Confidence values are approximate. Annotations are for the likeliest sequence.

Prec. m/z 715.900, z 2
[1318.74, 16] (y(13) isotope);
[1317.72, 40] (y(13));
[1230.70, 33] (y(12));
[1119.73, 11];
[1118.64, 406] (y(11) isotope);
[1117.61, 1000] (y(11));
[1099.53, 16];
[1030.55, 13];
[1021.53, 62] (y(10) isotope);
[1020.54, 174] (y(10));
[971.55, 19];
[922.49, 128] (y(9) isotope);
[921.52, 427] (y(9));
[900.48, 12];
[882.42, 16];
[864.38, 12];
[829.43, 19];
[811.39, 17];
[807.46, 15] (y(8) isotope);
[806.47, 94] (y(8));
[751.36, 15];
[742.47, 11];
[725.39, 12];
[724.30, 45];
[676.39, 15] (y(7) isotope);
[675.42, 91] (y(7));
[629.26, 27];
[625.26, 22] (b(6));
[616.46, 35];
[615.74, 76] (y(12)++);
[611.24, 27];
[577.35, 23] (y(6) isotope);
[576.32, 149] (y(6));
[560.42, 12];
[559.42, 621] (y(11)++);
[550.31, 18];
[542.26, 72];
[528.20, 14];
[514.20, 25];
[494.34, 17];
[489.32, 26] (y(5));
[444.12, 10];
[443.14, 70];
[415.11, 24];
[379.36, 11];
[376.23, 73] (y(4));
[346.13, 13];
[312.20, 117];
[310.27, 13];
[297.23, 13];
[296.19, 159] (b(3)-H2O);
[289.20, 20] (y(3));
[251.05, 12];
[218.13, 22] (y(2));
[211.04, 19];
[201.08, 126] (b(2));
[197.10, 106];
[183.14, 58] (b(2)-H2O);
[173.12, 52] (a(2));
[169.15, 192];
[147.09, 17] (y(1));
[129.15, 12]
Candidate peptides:
* ISIPVDMVSISAAK [0.99]
PTMs: none | Molecular formula: C63H111N15O20S | Theoretical neutral mass: 1429.7851 Da | Cleavages seen: 13 of 13 | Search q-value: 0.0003 | Protein: Nebulin (NEB, P20929) | Taxon: Homo sapiens

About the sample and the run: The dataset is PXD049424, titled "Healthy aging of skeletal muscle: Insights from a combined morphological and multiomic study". Biological source: Homo sapiens. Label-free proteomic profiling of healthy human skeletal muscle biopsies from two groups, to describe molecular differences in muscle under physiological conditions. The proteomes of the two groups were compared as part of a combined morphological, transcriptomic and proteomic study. Conditions of this sample: material: skeletal muscle biopsy; clinical group: healthy (no neuromuscular disorder); extract: whole tissue protein lysate, tryptic digest. The proteins underwent trypsin digestion. Spectra were acquired by HCD fragmentation; the instrument was Orbitrap Fusion Lumos. Expect fragment mass errors of up to 0.5 m/z.